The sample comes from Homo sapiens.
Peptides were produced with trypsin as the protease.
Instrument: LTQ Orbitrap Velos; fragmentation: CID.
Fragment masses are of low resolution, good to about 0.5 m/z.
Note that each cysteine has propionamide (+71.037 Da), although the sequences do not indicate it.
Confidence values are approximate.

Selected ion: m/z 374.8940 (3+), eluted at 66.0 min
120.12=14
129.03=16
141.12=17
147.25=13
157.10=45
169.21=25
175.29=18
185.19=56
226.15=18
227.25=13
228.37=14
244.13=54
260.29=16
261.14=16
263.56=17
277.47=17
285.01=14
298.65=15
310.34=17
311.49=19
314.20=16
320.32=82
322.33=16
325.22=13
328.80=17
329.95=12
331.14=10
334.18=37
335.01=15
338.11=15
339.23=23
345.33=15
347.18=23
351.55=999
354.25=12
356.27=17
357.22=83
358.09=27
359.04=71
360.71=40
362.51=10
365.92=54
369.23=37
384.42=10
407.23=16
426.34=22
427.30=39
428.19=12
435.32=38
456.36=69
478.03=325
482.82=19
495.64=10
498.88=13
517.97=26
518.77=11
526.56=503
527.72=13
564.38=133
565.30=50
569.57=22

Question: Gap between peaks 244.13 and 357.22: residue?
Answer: Taking the difference yields 113.09, in agreement with leucine or isoleucine (L/I), residue mass 113.08.

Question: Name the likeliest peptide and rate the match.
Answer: {"APTHFLVIPK": "near certain"}

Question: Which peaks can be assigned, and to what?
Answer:
m/z 169.21: b2
m/z 244.13: y2
m/z 334.18: b6(2+)
m/z 339.23: y3-H2O
m/z 351.55: y9(3+)
m/z 357.22: y3
m/z 358.09: y3 13C
m/z 359.04: y6(2+)
m/z 427.30: y7(2+)
m/z 456.36: y4
m/z 478.03: y8(2+)
m/z 526.56: y9(2+)
m/z 569.57: y5

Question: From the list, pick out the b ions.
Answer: b2 and b6.

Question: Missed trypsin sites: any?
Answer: No missed sites.

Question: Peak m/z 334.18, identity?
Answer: The ion at m/z 334.18 is b6(2+), corresponding to the first 6 residues (APTHFL), charge 2+.

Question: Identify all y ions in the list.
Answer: y2, y3, y4, y5, y6, y7, y8 and y9.